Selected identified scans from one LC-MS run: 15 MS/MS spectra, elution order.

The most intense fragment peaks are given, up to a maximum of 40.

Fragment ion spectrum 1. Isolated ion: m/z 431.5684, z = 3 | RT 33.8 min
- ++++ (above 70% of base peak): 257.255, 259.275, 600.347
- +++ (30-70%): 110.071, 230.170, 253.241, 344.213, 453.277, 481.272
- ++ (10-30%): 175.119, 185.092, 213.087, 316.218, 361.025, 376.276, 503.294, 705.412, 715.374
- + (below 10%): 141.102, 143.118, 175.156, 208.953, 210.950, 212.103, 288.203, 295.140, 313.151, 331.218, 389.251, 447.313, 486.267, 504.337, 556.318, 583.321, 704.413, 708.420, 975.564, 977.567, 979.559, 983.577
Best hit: (+229.16)-NHPDPNTLR (0.99)
Labelled peaks:
110.071 Imm-H
175.119 y1
185.092 int(PD-CO)
212.103 int(PN)
213.087 int(PD)
230.170 tag ion
288.203 y2
295.140 int(PNT-H2O)
313.151 int(PNT)
316.218 a1
344.213 b1
389.251 y3
453.277 a2
481.272 b2
486.267 y4-NH3
503.294 y4
583.321 y5-NH3
600.347 y5
715.374 y6

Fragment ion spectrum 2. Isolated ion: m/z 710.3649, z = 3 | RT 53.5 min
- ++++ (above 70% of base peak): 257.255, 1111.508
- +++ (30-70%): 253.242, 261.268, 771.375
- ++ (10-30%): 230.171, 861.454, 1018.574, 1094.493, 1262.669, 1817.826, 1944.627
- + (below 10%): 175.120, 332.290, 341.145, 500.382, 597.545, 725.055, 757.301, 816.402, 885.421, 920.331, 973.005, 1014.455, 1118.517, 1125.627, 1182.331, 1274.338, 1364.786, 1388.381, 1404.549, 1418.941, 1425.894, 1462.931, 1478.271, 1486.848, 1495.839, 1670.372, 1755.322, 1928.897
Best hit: (+229.16)-K(+229.16)AMNDPENPENQQR (0.90)
Labelled peaks:
175.120 y1
230.171 tag ion
341.145 int(PEN)
771.375 y6
885.421 y7
1014.455 y8
1018.574 b5
1094.493 y9-NH3
1111.508 y9

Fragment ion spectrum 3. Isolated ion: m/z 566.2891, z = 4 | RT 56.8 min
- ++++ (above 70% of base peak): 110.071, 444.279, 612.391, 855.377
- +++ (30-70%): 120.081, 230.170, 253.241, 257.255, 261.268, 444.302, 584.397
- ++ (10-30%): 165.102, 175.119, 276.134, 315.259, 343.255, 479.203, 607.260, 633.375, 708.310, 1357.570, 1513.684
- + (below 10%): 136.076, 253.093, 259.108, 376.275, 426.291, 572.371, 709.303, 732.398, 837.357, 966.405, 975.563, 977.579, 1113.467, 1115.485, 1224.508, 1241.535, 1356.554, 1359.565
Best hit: (+229.16)-ITPAHDQNDYEC(+57.02)GK(+229.16)R (0.90)
Labelled peaks:
110.071 Imm-H
136.076 Imm-Y
175.119 y1
230.170 tag ion
315.259 a1
343.255 b1
426.291 b2-H2O
444.302 b2
572.371 y3-NH3
584.397 a4
612.391 b4
732.398 y4-NH3

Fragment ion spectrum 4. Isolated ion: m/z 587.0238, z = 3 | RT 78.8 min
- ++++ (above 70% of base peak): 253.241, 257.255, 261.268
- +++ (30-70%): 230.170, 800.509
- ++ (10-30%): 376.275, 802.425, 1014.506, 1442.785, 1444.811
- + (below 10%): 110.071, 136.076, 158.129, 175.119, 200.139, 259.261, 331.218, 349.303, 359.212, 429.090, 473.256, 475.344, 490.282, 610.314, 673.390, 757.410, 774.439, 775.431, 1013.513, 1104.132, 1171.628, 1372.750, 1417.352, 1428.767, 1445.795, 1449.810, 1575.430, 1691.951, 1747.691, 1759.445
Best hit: (+229.16)-ENK(+229.16)EPDIVK(+229.16) (0.90)
Labelled peaks:
230.170 tag ion
331.218 a1
359.212 b1
376.275 y1
473.256 b2
475.344 y2
800.509 y5
1171.628 b6

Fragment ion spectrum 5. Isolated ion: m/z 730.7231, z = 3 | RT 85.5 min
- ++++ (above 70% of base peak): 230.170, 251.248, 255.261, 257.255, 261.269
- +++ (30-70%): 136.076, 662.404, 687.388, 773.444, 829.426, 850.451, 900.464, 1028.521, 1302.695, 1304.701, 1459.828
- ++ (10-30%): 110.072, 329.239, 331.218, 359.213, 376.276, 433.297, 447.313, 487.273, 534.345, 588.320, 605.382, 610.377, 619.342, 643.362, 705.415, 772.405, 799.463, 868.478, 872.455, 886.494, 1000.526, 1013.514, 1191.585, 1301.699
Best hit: (+229.16)-VANEEGAQYISHGATGK(+229.16) (0.99)
Labelled peaks:
110.072 Imm-H
136.076 Imm-Y
230.170 tag ion
329.239 b1
376.276 y1
433.297 y2
534.345 y3
605.382 y4
643.362 b4
662.404 y5
772.405 b5
799.463 y6
829.426 b6
868.478 y7-H2O
886.494 y7
900.464 b7
1000.526 a8
1028.521 b8
1191.585 b9

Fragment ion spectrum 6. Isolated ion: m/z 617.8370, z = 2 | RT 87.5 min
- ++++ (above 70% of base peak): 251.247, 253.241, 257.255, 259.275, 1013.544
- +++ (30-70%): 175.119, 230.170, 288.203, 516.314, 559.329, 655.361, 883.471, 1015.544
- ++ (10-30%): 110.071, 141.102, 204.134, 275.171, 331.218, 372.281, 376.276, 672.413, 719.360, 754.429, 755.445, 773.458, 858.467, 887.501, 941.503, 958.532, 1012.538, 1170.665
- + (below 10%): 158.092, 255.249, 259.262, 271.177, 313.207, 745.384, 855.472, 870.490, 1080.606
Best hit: (+229.16)-M(+15.99)LNDVEIR (0.90)
Labelled peaks:
158.092 y1-NH3
175.119 y1
230.170 tag ion
271.177 y2-NH3
288.203 y2
516.314 y4
655.361 b4-CH4SO
719.360 b4
745.384 y6
754.429 b5-CH4SO
858.467 y7
883.471 b6-CH4SO

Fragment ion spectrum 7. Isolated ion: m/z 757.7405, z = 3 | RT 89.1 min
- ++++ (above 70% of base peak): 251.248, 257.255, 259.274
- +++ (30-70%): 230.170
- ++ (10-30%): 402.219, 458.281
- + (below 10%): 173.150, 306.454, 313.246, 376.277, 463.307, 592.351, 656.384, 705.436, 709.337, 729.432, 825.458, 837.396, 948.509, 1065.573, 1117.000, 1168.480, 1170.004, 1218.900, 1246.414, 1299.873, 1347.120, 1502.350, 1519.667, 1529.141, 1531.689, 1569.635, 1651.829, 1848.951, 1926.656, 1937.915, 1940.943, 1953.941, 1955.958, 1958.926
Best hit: (+229.16)-GDYGSQK(+229.16)ENELESK(+229.16) (0.90)
Labelled peaks:
230.170 tag ion
376.277 y1
402.219 b2
463.307 y2
592.351 y3
705.436 y4
709.337 b5
825.458 y10++
837.396 b6

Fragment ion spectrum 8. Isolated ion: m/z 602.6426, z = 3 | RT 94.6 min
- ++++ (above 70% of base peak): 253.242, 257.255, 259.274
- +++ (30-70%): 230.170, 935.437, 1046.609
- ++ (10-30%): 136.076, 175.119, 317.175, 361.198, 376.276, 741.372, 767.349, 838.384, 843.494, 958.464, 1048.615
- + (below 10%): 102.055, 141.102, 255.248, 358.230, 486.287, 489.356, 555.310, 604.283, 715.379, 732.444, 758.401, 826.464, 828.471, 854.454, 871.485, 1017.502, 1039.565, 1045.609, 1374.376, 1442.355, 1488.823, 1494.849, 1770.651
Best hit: (+229.16)-GREEGLPAYNEWR (0.99)
Labelled peaks:
102.055 Imm-E
136.076 Imm-Y
175.119 y1
230.170 tag ion
361.198 y2
555.310 b3-NH3
604.283 y4
741.372 b5-NH3
758.401 b5
767.349 y5
838.384 y6
843.494 a6
854.454 b6-NH3
871.485 b6
935.437 y7
1039.565 b8

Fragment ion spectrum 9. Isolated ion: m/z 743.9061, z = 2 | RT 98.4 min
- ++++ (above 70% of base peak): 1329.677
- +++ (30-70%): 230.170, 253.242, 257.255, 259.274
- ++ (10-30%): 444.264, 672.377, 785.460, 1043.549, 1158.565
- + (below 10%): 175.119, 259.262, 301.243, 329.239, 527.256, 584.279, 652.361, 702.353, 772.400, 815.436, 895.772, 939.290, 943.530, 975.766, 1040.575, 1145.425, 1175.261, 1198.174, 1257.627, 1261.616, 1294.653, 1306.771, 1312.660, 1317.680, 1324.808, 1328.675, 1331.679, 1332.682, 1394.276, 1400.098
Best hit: (+229.16)-VDVEITGPSGQR (0.99)
Labelled peaks:
175.119 y1
230.170 tag ion
301.243 a1
329.239 b1
444.264 b2
527.256 y5-NH3
584.279 y6-NH3
672.377 b4
702.353 y7
785.460 b5
815.436 y8
943.530 b7
1040.575 b8
1043.549 y10
1158.565 y11

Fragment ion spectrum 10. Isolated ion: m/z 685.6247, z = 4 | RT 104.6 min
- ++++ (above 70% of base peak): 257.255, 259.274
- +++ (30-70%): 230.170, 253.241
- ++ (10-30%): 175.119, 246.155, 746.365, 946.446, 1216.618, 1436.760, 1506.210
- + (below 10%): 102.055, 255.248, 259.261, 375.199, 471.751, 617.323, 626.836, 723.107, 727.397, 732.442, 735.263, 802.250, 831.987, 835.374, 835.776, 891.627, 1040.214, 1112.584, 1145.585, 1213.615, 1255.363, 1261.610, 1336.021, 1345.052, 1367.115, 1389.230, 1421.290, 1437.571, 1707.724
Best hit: (+229.16)-VK(+229.16)YESEGANK(+229.16)AEELEEAR (0.90)
Labelled peaks:
102.055 Imm-E
175.119 y1
230.170 tag ion
246.155 y2
375.199 y3
617.323 y5
746.365 y6
946.446 y8
1436.760 b9

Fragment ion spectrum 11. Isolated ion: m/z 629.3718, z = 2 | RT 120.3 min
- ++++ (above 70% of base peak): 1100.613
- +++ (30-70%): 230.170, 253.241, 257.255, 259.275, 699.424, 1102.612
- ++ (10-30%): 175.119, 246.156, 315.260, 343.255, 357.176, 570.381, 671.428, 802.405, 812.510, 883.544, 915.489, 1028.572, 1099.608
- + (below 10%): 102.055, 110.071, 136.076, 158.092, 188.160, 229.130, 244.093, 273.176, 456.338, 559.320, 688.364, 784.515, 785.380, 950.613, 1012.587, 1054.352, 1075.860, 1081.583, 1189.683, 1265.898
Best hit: (+229.16)-LINEIAEAR (0.99)
Labelled peaks:
102.055 Imm-E
158.092 y1-NH3
175.119 y1
229.130 y2-NH3
230.170 tag ion
246.156 y2
315.260 a1
343.255 b1
357.176 int(INE)
456.338 b2
559.320 y5
570.381 b3
671.428 a4
688.364 y6
699.424 b4
784.515 a5
785.380 y7-NH3
802.405 y7
812.510 b5
883.544 b6
915.489 y8
1012.587 b7

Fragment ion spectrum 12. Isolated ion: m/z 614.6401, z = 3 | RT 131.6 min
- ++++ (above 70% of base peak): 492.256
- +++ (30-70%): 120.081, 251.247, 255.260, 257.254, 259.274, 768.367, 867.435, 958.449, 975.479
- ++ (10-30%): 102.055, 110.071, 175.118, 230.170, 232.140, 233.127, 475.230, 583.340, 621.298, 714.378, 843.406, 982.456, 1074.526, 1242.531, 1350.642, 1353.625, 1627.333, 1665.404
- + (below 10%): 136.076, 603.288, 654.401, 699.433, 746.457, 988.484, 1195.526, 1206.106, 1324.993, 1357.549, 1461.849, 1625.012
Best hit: (+229.16)-VRDMEDVFEPYGR (0.99)
Labelled peaks:
102.055 Imm-E
120.081 Imm-F
136.076 Imm-Y
175.118 y1
230.170 tag ion
232.140 y2
475.230 y4-NH3
492.256 y4
583.340 b3-NH3
603.288 y5-H2O
621.298 y5
714.378 b4-NH3
768.367 y6
867.435 y7
958.449 b6-NH3
975.479 b6
982.456 y8
1074.526 b7
1242.531 y10
1350.642 b9
1357.549 y11

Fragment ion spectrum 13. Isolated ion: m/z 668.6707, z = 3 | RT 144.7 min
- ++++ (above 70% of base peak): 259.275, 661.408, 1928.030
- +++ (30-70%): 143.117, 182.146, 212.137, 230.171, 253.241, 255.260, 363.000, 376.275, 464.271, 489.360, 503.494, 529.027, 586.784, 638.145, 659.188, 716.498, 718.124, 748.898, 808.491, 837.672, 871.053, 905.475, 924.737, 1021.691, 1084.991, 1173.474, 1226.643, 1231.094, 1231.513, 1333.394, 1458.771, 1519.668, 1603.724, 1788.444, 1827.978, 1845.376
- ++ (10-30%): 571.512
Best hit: (+229.16)-SFYDSNDDGIGDLK(+229.16) (0.90)
Labelled peaks:
230.171 tag ion
376.275 y1
464.271 b2
489.360 y2
661.408 y4

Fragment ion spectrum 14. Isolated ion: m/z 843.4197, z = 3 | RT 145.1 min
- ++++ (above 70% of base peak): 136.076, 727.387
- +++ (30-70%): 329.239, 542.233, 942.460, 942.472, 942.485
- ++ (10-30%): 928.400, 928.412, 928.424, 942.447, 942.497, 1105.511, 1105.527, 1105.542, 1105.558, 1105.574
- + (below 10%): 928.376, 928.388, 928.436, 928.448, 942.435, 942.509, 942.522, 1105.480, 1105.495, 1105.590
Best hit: (+229.16)-VPEGDSQYPATLLLTGDHDDR (0.90)
Labelled peaks:
136.076 Imm-Y
329.239 b1
542.233 y4
727.387 b5
928.412 y8
942.472 b7
1105.542 b8

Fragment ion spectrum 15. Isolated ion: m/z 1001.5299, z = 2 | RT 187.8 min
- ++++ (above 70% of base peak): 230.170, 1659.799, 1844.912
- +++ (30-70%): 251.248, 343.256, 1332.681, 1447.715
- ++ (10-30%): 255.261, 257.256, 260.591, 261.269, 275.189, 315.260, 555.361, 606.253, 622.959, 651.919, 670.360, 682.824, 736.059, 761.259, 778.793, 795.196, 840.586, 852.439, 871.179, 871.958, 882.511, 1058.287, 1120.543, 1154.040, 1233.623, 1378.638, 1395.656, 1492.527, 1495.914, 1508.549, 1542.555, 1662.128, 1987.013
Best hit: (+229.16)-LPDDVLFC(+57.02)EEPLVAR (0.90)
Labelled peaks:
230.170 tag ion
315.260 a1
343.256 b1
555.361 y5
670.360 b4
882.511 b6
1120.543 y9
1233.623 y10
1332.681 y11
1447.715 b10
1659.799 y14

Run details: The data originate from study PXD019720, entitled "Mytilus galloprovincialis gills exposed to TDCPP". The analysed material came from Mytilus galloprovincialis. Conditions of this sample: run type: fraction series; material: gills; mixed conditions: control, solvent control (acetone) and TDCPP 10 µg/L at 7 and 28 days; extract: high pH reversed-phase peptide fraction; fraction: fraction 3. The digesting enzyme was trypsin. Instrument = LTQ Orbitrap Elite.